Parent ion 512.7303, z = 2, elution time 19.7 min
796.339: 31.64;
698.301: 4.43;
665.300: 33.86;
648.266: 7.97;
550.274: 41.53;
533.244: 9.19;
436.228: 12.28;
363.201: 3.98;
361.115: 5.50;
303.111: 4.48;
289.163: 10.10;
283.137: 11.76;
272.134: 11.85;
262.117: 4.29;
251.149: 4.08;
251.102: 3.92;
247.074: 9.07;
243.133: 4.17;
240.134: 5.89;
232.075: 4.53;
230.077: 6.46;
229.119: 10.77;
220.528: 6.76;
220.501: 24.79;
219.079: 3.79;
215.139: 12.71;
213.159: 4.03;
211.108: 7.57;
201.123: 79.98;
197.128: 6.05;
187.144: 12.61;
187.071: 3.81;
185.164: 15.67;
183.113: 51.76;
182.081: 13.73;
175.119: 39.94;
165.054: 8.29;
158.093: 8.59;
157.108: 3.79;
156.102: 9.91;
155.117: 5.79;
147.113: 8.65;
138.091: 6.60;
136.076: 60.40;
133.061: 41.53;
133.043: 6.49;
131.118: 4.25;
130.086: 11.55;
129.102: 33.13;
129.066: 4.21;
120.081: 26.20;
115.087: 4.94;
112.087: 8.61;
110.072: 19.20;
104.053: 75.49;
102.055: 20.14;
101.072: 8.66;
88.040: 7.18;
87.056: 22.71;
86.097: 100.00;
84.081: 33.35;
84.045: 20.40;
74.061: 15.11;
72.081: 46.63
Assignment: EVMDNFNR (confidence 99%)
Mods: none
Theoretical neutral mass: 1023.4444 Da
Explained intensity: 49%
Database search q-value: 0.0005
Observed mass: 1023.446 Da
Order not fixed by the main ion series: E1-V2
Interpreted peaks:
- 72.081: imm V
- 84.045: imm E-H2O
- 87.056: imm N
- 88.040: imm D
- 102.055: a1
- 104.053: imm M
- 112.087: imm R-NH3
- 120.081: imm F
- 157.108: y1-H2O
- 158.093: y1-NH3
- 175.119: y1
- 201.123: a2
- 211.108: b2-H2O
- 219.079: internal-MD-CO
- 229.119: b2
- 230.077: internal-DN
- 247.074: internal-MD
- 262.117: internal-NF
- 272.134: y2-NH3
- 289.163: y2
- 361.115: internal-MDN
- 436.228: y3
- 533.244: y4-NH3
- 550.274: y4
- 648.266: y5-NH3
- 665.300: y5
- 796.339: y6

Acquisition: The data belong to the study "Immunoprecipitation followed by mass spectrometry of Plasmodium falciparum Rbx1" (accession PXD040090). Source species: Plasmodium falciparum 3D7. Conditions of this sample: genotype: episomal PfRbx1-myc expression; treatment: Myc-Trap immunoprecipitation; extract: anti-Myc immunoprecipitate eluate. The enzyme used for digestion was trypsin. The mass spectrometer used was Q Exactive HF, with HCD as the fragmentation method.